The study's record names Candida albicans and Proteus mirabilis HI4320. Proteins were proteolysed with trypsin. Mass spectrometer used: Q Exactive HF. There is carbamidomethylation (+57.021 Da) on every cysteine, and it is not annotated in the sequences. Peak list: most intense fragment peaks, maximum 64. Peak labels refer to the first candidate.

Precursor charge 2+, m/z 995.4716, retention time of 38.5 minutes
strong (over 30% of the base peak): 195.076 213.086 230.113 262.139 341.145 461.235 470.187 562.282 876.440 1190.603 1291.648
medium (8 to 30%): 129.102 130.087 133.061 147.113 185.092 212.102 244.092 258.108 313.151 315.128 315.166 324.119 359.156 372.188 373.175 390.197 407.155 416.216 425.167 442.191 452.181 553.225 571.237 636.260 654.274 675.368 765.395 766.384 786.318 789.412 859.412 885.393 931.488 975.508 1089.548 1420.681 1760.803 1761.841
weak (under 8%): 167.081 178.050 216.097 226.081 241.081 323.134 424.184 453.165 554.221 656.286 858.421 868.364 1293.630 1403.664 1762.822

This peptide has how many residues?
Peptide length = 18 residues.

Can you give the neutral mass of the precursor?
The m/z less the proton mass (1.00728), all multiplied by 2, is 1988.929 Da.

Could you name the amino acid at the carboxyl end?
It is lysine (K).

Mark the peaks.
y1 +K (147.113) | y2 +D (262.139) | y3 +Q (390.197) | y4 +A (461.235) | y5 +T (562.282) | y6 +L (675.368) | y7 +N (789.412) | y8 +S (876.440) | y9 +V (975.508) | y10 +N (1089.548) | y11 +T (1190.603) | y12 +T (1291.648) | y13 +E (1420.681) | b2 +TQ (230.113) | b4 +PD (442.191) | y1-H2O (129.102) | y1-NH3 (130.087) | y3-H2O (372.188) | y3-NH3 (373.175) | y8-H2O (858.421) | y8-NH3 (859.412) | y13-NH3 (1403.664) | b2-H2O (212.102) | b2-NH3 (213.086) | b4-H2O (424.184) | b4-NH3 (425.167) | b5-NH3 (553.225) | int TN (216.097) | int DQ (244.092) | int QE (258.108) | int AQD (315.128) | int TNV (315.166) | int QPD (341.145) | int QET (359.156) | int TTNV (416.216) | int PDQE (470.187) | int PDQET (571.237)

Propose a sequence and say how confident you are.
TQPDQETTNVSNLTAQDK (confidence 99%)